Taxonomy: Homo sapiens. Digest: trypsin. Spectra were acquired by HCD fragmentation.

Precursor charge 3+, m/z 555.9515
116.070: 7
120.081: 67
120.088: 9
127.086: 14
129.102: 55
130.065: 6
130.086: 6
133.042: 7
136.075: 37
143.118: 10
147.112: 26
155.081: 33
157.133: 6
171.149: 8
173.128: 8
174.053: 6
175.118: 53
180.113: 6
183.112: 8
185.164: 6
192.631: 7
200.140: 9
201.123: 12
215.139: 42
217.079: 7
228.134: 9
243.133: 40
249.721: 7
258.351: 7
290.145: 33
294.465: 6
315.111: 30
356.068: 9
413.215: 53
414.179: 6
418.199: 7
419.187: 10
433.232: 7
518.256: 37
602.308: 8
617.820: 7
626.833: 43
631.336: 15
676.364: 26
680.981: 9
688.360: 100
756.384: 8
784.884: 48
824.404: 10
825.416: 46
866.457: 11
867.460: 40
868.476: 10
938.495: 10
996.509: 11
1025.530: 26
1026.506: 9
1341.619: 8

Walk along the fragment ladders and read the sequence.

The precursor is at m/z 555.9515, its charge is 3+, and its neutral mass is 1664.833 Da.

Series: y; read from: C-terminus; start: water plus a proton (19.018):
y1 175.118: +156.100 = R
y2 290.145: +115.027 = D
y3 419.187: +129.042 = E
y4 518.256: +99.069 = V
y5 631.336: +113.080 = L/I
y6 688.360: +57.024 = G
y7 825.416: +137.056 = H
y8 938.495: +113.079 = L/I
y9 1025.530: +87.035 = S
What is left from the last y ion to MH+: 640.31 = a stretch that the mass alone does not identify

From the N-terminus, the b series, with one proton (1.007) as its origin:
b2 155.081: +154.074 = possibly G + P
b3 315.111: +160.030 = C(+57.02)
b4 414.179: +99.068 = V

b 414.179 plus y 1025.530 differs from the neutral mass plus two protons by 227.14 = possibly A + R, or L/I + N, or Q + V

That gives {154.074}C[+57.0215]V{227.14}SLHGLVEDR; these steps do not settle the rest. L = Leu or Ile.

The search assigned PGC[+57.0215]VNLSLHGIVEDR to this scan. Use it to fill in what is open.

154.074: PG, 154.074 by calculation
227.14: NL, 227.127 by calculation
The whole peptide comes to 1664.830 Da, against 1664.833 measured.

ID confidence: almost certain
Marked peaks: a2 at 127.086; immonium C(cam) at 133.042; b2 at 155.081; internal-LS-CO at 173.128; y1 at 175.118; internal-LS-H2O at 183.112; internal-NL-CO at 200.140; internal-LS at 201.123; internal-NL at 228.134; y2 at 290.145; b3 at 315.111; y7++ at 413.215; b4 at 414.179; y3 at 419.187; y4 at 518.256; y11-H2O++ at 617.820; y11++ at 626.833; y5 at 631.336; y12++ at 676.364; y6 at 688.360; y13++ at 756.384; y14++ at 784.884; b8-NH3 at 824.404; y7 at 825.416; y8 at 938.495; y9 at 1025.530